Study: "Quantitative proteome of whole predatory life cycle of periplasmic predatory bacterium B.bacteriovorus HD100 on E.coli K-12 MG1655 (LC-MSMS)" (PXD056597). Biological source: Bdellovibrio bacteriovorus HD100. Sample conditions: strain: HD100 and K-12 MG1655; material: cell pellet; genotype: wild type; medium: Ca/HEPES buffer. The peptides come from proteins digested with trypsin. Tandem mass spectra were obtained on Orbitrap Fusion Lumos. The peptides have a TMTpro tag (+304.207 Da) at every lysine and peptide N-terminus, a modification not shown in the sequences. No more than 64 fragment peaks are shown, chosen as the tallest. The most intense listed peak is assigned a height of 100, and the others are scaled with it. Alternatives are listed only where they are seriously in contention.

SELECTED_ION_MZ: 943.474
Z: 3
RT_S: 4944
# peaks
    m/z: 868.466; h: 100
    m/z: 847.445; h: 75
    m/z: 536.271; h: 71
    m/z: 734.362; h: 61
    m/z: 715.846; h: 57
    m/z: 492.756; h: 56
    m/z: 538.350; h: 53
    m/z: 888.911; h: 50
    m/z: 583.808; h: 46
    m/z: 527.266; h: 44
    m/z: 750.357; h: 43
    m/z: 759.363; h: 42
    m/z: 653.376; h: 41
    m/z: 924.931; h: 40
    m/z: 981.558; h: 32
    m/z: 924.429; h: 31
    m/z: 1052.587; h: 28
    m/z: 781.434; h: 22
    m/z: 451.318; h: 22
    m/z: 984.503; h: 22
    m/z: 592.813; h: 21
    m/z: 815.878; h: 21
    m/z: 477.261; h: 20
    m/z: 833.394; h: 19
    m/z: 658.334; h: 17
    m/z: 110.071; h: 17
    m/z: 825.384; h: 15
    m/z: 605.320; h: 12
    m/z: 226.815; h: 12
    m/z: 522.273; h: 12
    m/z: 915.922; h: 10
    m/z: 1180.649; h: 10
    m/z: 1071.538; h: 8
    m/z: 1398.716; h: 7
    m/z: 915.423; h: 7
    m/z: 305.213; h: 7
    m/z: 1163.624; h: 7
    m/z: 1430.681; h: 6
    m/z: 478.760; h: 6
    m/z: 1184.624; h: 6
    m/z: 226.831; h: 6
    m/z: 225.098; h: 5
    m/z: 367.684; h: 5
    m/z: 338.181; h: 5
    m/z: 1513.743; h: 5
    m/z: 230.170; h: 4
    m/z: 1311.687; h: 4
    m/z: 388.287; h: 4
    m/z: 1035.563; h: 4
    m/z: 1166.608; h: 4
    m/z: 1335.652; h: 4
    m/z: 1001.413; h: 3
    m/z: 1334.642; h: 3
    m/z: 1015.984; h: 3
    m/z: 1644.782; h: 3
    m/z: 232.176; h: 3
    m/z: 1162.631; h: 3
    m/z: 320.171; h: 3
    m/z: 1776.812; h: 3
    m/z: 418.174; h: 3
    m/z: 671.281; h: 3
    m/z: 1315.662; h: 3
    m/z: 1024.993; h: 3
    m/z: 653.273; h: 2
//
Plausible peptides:
* GDQEIHSLMDSMQAISQDSK, 0.99
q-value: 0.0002; Protein match: Putative methyl accepting chemotaxis protein (Bd1340, Q6MNB9); Location: 293-312
Identified fragments:
mz,ion
451.318,y1
538.350,y2
653.376,y3
781.434,y4
868.466,y5
981.558,y6
1052.587,y7
1180.649,y8
1311.687,y9
1398.716,y10
1513.743,y11
1644.782,y12
477.261,b2
605.320,b3
734.362,b4
847.445,b5
984.503,b6
492.756,b6++
1071.538,b7
536.271,b7++
1184.624,b8
592.813,b8++
1315.662,b9
658.334,b9++
1430.681,b10
715.846,b10++
759.363,b11++
1776.812,b13
888.911,b13++
924.429,b14++
1035.563,y7-NH3
1162.631,y8-H2O
1163.624,y8-NH3
527.266,b7-H2O++
1166.608,b8-H2O
583.808,b8-H2O++
750.357,b11-H2O++
815.878,b12-H2O++
915.423,b14-H2O++
915.922,b14-NH3++
1015.984,b16-NH3++
225.098,int. HS
320.171,int. IHS-H2O
338.181,int. IHS
418.174,int. SMQA
110.071,immonium H
305.213,cleaved tag
924.931,b14++ isotope